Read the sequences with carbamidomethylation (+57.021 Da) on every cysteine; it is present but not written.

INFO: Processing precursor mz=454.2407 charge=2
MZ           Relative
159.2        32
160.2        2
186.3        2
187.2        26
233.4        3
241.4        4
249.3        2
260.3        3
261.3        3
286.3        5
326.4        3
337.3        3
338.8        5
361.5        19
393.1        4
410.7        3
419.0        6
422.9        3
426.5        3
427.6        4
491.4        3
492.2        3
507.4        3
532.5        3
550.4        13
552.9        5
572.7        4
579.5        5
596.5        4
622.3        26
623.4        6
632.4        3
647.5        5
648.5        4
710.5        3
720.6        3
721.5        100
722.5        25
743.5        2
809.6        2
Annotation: y2+ +LK 260.3, y4+ +CA 491.4, y5+ +M 622.3, y6+ +V 721.5, y6++ 361.5, b2+ +SV 187.2, b3+ +V 286.3, b7-H2O+ 743.5, a2+ 159.2, y5+ isotope 623.4, y6+ isotope 722.5
Assignment: SVVMCALK
Estimated confidence: firm, 99%
Elemental formula: C38H70N10O11S2; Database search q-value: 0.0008; Protein's organism: Mus musculus; Order not shown by the fragments: S1-V2, C5-A6, L7-K8

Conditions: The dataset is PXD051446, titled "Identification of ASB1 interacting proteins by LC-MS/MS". The sample material stems from Mus musculus. Experimental condition: material: testis; treatment: anti-ASB1 immunoprecipitation; extract: immunoprecipitate, in-gel tryptic digest. Proteins were subjected to digestion with trypsin. Instrument used: LTQ Orbitrap Velos. MS2 resolution: low (0.5 m/z tolerance).